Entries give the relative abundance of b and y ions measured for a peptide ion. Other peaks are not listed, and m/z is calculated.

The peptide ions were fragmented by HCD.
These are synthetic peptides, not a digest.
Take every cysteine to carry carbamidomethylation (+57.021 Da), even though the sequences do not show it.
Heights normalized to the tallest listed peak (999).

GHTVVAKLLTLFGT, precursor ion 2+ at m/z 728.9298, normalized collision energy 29
[120.07,41] y1
[177.09,64] y2
[195.09,999] b2
[296.14,461] b3
[324.16,164] y3
[395.20,193] b4
[403.75,29] b8++
[437.24,41] y4
[460.29,38] b9++
[494.27,210] b5
[510.81,102] b10++
[531.83,9] y10++
[538.29,56] y5
[565.31,157] b6
[567.36,147] b11++
[631.89,156] y12++
[640.89,137] b12++
[669.40,69] b13++
[693.40,55] b7
[700.42,13] y13++
[764.46,12] y7
[806.49,99] b8
[892.55,57] y8
[919.57,134] b9
[963.59,117] y9
[1020.62,87] b10
[1062.66,121] y10
[1133.70,137] b11
[1161.72,116] y11
[1262.77,141] y12
[1280.77,21] b12

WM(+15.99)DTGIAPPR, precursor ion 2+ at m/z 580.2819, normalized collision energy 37
[175.12,240] y1
[272.17,115] y2
[334.12,85] b2
[369.22,721] y3
[440.26,675] y4
[449.15,36] b3
[553.35,168] y5
[610.37,699] y6
[711.41,818] y7
[826.44,999] y8
[973.48,155] y9

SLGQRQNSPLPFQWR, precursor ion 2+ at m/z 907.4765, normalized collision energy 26
[175.12,916] y1
[361.20,408] y2
[489.26,246] y3
[542.30,457] b5
[714.88,203] y11++
[733.38,805] y5
[784.41,305] b7
[807.42,202] y13++
[871.44,564] b8
[943.51,522] y7
[1030.55,442] y8
[1081.57,999] b10
[1144.59,275] y9
[1272.65,272] y10
[1453.75,259] b13
[1639.83,562] b14

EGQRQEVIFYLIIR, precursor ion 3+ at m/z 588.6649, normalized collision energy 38
[175.12,700] y1
[288.20,163] y2
[401.29,287] y3
[514.37,452] y4
[677.43,670] y5
[728.33,652] b6
[824.50,999] y6
[827.40,504] b7
[937.59,353] y7
[940.48,259] b8
[1087.55,74] b9

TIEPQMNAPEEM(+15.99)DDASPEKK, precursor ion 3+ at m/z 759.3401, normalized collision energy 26
[147.11,58] y1
[215.14,563] b2
[275.21,48] y2
[344.18,218] b3
[387.70,26] y7++
[501.30,66] y4
[588.34,40] y5
[647.78,22] y11++
[659.37,43] y6
[696.30,263] y12++
[700.33,35] b6
[731.82,101] y13++
[788.84,161] y14++
[854.36,120] y15++
[889.43,42] y8
[966.92,999] y17++
[1031.44,337] y18++
[1391.60,75] y12

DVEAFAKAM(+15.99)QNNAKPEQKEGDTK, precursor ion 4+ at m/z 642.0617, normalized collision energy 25
[147.11,45] y1
[215.10,361] b2
[248.16,188] y2
[344.15,165] b3
[415.18,83] b4
[516.25,22] y9++
[580.30,36] y10++
[644.99,90] y17+++
[668.67,201] y18+++
[717.69,412] y19+++
[741.37,498] y20+++
[773.36,175] b21+++
[784.38,999] y21+++
[902.93,31] y16++
[1031.50,50] y9

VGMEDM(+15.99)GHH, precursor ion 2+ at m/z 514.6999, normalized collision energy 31
[156.08,423] y1
[157.10,333] b2
[288.14,118] b3
[293.14,43] y2
[350.16,185] y3
[371.13,130] y6++
[417.18,43] b4
[436.65,469] y7++
[465.17,639] y8++
[497.19,304] y4
[612.22,647] y5
[741.26,871] y6
[872.30,294] y7
[873.32,165] b8
[929.32,999] y8